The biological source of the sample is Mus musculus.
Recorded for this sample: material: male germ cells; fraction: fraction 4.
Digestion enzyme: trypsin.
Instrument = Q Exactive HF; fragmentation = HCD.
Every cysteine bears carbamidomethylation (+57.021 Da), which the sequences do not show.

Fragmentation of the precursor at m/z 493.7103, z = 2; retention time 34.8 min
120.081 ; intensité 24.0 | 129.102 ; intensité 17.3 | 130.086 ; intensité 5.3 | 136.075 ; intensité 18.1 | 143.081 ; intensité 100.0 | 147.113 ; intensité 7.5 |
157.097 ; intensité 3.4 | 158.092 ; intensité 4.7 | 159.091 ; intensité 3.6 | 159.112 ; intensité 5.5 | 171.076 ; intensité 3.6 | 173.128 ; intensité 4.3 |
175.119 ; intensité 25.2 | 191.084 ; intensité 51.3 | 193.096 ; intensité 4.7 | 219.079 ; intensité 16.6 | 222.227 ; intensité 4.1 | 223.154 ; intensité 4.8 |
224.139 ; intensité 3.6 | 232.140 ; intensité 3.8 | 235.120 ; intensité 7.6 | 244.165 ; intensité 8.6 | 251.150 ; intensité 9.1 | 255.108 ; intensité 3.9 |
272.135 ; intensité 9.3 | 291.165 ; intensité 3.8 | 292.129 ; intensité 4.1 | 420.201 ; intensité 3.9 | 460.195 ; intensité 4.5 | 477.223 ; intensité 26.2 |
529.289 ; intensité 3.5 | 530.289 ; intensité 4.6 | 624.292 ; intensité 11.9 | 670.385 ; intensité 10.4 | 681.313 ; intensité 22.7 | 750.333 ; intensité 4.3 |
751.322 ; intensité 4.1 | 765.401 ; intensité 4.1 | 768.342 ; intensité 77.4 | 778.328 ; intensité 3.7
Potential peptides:
1. SMSGFGMNR	firm, 99%
Modified residues: none
Formula: C39H63N13O13S2
Calculated monoisotopic mass: 985.4110 Da
Mass error: -5.0 ppm
Matched intensity: 54%
Protein match: CCR4-NOT transcription complex subunit 2 (Cnot2, Q8C5L3)
Specificity: one end was not made by the enzyme
Residues whose order the peaks leave open: S1-M2, M7-N8
What each peak is: Imm-F = 120.081, y1-17 = 158.092, y1 = 175.119, a2 = 191.084, b2 = 219.079, y2-17 = 272.135, int(SGF) = 292.129, y3 = 420.201, y4-17 = 460.195, y4 = 477.223, y5 = 624.292, y6 = 681.313, y7-18 = 750.333, y7-17 = 751.322, y7 = 768.342